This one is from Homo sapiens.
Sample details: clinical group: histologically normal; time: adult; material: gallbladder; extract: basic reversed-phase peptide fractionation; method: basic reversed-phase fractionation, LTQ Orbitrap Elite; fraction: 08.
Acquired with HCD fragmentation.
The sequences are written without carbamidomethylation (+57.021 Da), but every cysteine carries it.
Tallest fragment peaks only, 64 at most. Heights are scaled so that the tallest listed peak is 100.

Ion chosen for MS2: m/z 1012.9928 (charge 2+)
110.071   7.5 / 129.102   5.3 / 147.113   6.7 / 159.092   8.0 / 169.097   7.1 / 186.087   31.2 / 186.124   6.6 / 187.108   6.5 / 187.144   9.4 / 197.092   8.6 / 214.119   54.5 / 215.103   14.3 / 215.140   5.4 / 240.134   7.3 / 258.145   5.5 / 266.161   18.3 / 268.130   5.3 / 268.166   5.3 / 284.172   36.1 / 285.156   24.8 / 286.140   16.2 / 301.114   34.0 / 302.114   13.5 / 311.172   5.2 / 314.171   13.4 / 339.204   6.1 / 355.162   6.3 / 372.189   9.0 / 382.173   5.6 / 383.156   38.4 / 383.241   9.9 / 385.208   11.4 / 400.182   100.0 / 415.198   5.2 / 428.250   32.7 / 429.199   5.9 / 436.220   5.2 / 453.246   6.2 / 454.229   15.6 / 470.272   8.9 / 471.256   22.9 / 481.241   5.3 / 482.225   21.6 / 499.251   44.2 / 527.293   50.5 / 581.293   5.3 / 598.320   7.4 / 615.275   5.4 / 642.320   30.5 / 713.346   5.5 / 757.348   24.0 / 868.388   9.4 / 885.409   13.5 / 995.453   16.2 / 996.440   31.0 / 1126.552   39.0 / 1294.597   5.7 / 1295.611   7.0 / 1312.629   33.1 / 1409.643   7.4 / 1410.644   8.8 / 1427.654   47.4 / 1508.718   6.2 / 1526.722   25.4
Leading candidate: VNADVVDWIQQDDGSVHK
Confidence: probable
Not ruled out: none
Modified residues: none; Monoisotopic mass: 2023.9599 Da; Error: +5.5 ppm; Explained intensity: 89%; Cleavages seen: 15 of 17; Protein match: Protein-glutamine gamma-glutamyltransferase 2 (TGM2, P21980); Residues: 397-414; Precursor neutral mass: 2023.971 Da; Residues the ladder does not order: V1-N2, I9-Q10
Peak labels:
110.071   7.5 imm(H) / 129.102   5.3 y1-H2O / 147.113   6.7 y1 / 159.092   8.0 imm(W) / 169.097   7.1 int(SV-H2O) / 186.087   31.2 int(NA) / 186.124   6.6 a2 / 187.108   6.5 int(SV) / 187.144   9.4 ? / 197.092   8.6 b2-NH3 / 214.119   54.5 b2 / 215.103   14.3 int(DV) / 215.140   5.4 ? / 240.134   7.3 ? / 258.145   5.5 ? / 266.161   18.3 y2-H2O / 268.130   5.3 b3-NH3 / 268.166   5.3 ? / 284.172   36.1 y2 / 285.156   24.8 b3 / 286.140   16.2 int(ADV) / 301.114   34.0 int(NAD) / 302.114   13.5 int(DW) / 311.172   5.2 ? / 314.171   13.4 int(DVV) / 339.204   6.1 ? / 355.162   6.3 ? / 372.189   9.0 a4 / 382.173   5.6 b4-H2O / 383.156   38.4 b4-NH3 / 383.241   9.9 y3 / 385.208   11.4 int(ADVV) / 400.182   100.0 b4 / 415.198   5.2 int(DWI) / 428.250   32.7 ? / 429.199   5.9 int(DVVD) / 436.220   5.2 ? / 453.246   6.2 y4-NH3 / 454.229   15.6 ? / 470.272   8.9 y4 / 471.256   22.9 a5 / 481.241   5.3 b5-H2O / 482.225   21.6 b5-NH3 / 499.251   44.2 b5 / 527.293   50.5 y5 / 581.293   5.3 b6-NH3 / 598.320   7.4 b6 / 615.275   5.4 ? / 642.320   30.5 y6 / 713.346   5.5 b7 / 757.348   24.0 y7 / 868.388   9.4 y8-NH3 / 885.409   13.5 y8 / 995.453   16.2 y9-H2O / 996.440   31.0 y9-NH3 / 1126.552   39.0 y10 / 1294.597   5.7 ? / 1295.611   7.0 y11-NH3 / 1312.629   33.1 y11 / 1409.643   7.4 y12-H2O / 1410.644   8.8 y12-H2O iso1 / 1427.654   47.4 y12 / 1508.718   6.2 y13-H2O / 1526.722   25.4 y13